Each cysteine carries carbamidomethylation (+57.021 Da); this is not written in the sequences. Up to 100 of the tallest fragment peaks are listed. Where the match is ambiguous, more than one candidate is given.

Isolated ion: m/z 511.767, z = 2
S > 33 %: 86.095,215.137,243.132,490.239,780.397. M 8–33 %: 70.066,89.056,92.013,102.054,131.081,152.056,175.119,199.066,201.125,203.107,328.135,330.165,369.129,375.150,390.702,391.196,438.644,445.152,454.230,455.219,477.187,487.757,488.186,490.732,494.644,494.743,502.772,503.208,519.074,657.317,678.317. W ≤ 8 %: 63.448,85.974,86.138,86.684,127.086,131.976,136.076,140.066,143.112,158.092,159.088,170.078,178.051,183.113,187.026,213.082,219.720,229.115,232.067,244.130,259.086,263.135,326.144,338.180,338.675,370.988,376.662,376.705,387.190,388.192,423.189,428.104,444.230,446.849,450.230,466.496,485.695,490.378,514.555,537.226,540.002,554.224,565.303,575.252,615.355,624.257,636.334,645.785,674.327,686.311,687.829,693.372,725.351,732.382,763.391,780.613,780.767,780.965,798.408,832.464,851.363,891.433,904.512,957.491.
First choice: LESGANLYR (near certain, 99%)
PTMs: none | Formula: C44H71N13O15 | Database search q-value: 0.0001 | From protein: RecJ like exonuclease (HFX_1016, I3R3C4) | Protein positions: 512-520 | Protein's organism: Haloferax mediterranei | Precursor neutral mass: 1021.519 Da
Annotated peaks: {"immonium L/I": 86.095, "immonium E": 102.054, "immonium Y": 136.076, "y1-NH3": 158.092, "y1": 175.119, "a2": 215.137, "b2": 243.132, "b3": 330.165, "y2": 338.180, "y6-NH3 2+": 338.675, "b4": 387.190, "y7 2+": 390.702, "int(NLY)": 391.196, "y8 2+": 455.219, "y4": 565.303, "y5": 636.334, "y6": 693.372, "y7": 780.397, "y8-H2O": 891.433}

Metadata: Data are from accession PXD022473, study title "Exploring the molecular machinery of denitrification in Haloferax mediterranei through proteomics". The sample comes from Haloferax mediterranei ATCC 33500. The peptides come from proteins digested with trypsin. Fragmentation was carried out by CID.